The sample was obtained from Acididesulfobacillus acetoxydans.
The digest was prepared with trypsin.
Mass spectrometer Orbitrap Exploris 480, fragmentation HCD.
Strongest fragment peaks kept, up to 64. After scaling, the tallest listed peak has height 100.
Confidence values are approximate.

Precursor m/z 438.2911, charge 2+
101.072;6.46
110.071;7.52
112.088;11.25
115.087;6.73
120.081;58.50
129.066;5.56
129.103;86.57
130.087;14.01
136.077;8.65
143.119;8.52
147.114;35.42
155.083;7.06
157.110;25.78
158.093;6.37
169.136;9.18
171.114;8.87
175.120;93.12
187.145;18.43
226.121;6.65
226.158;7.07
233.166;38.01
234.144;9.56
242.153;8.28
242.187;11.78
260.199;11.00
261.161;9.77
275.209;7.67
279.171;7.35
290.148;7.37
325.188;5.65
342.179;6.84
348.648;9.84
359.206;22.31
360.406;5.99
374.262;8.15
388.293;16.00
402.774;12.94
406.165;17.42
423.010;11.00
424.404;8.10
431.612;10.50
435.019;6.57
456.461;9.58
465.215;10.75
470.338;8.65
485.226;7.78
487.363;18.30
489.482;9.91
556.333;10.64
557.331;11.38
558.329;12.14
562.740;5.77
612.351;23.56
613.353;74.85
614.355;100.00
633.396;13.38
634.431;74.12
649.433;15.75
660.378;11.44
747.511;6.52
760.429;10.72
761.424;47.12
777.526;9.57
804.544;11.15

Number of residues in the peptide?
Length: 8 residues.

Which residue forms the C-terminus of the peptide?
Lysine, written K.

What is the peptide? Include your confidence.
AGIFVLKK
Confidence: near certain, 99%

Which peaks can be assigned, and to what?
147.114 y1, 275.209 y2, 388.293 y3, 487.363 y4, 634.431 y5, 747.511 y6, 374.262 y6²⁺, 804.544 y7, 402.774 y7²⁺, 129.066 b2, 242.153 b3, 129.103 y1-H2O, 130.087 y1-NH3, 470.338 y4-NH3, 101.072 a2, 120.081 F immonium

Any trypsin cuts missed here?
Missed after K7; count 1.

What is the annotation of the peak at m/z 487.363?
At m/z 487.363: y4, corresponding to the last 4 residues (VLKK), charge 1+.

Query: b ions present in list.
b2 and b3.

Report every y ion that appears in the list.
y1, y2, y3, y4, y5, y6 and y7.